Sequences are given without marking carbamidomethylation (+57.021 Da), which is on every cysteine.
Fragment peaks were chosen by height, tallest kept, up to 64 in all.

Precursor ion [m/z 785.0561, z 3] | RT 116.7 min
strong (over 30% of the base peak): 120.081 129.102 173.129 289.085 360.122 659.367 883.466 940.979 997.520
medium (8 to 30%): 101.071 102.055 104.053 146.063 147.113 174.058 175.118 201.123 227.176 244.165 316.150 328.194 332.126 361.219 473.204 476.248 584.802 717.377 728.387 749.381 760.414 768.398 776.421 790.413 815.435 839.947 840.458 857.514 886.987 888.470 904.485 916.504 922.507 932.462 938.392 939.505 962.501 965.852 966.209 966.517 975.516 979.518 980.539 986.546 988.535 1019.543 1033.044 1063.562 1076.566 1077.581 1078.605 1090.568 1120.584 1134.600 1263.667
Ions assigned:
ion	m/z
imm E	102.055
imm M	104.053
imm F	120.081
a_1+	146.063
b_1+	174.058
y_1+	175.118
b_2+	289.085
internal-IDS	316.150
a_3+	332.126
b_3+	360.122
y_3+	361.219
b_4+	473.204
y_4+	476.248
y_11++	659.367
y_13++	790.413
y_14++	839.947
y_15++	883.466
y_16-NH3++	932.462
y_16++	940.979
y_17++	997.520
y_18++	1033.044
Call: (ac)-MDAIDSVFDPLREFAKDSVR
Posterior probability: 99%
Mods: acetylation on the N-terminus
Chemical formula: C103H161N27O34S
Monoisotopic mass: 2352.1420 Da
Mass error: +1.9 ppm
Explained intensity: 44%
Bonds covered: 11 of 19
Measured neutral mass: 2352.146 Da

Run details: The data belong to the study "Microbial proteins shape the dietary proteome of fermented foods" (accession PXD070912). Experimental condition: material: tempeh; extract: SDS lysate, S-Trap tryptic peptides. Cleaved with trypsin. Mass spectrometer: Orbitrap Exploris 480. Fragmentation method: HCD.